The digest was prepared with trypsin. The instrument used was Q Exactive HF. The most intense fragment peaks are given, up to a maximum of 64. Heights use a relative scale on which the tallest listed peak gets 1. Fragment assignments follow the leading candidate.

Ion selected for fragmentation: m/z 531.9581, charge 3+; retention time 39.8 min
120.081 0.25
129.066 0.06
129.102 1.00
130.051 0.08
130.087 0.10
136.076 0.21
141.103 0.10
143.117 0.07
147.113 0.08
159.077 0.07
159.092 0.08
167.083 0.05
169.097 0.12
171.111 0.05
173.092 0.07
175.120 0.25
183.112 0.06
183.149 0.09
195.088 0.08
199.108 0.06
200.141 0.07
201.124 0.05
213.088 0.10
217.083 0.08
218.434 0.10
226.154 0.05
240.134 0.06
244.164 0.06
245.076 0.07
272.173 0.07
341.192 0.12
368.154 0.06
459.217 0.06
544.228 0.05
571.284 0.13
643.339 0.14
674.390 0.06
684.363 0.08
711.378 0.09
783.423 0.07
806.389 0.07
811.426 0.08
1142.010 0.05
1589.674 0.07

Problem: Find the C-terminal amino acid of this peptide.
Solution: K = lysine.

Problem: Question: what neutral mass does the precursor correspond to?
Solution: 1592.852 Da = 3 × (m/z − 1.00728).

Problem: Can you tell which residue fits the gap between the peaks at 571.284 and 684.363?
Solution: Between the peaks lies a gap of 113.079, matching leucine or isoleucine (L/I), for which the residue mass is 113.084.

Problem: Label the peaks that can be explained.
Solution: 147.113 y1 +K | 341.192 y3 +HG | 571.284 y5 +TE | 684.363 y6 +L | 459.217 b4 | 643.339 b6 +IA | 811.426 b8 +PA | 129.102 y1-18 | 130.087 y1-17

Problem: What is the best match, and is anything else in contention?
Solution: KNSEIAPAVLTEHGK [0.99]

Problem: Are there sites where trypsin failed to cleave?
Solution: Uncut after K1; total 1.

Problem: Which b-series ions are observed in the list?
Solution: b4, b6 and b8.

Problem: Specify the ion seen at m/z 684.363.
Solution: The identity of the m/z 684.363 peak is y6: the last 6 residues (LTEHGK), charge 1+.

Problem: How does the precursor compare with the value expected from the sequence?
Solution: That is an error of +0.2 ppm, since the calculated m/z is 531.9580.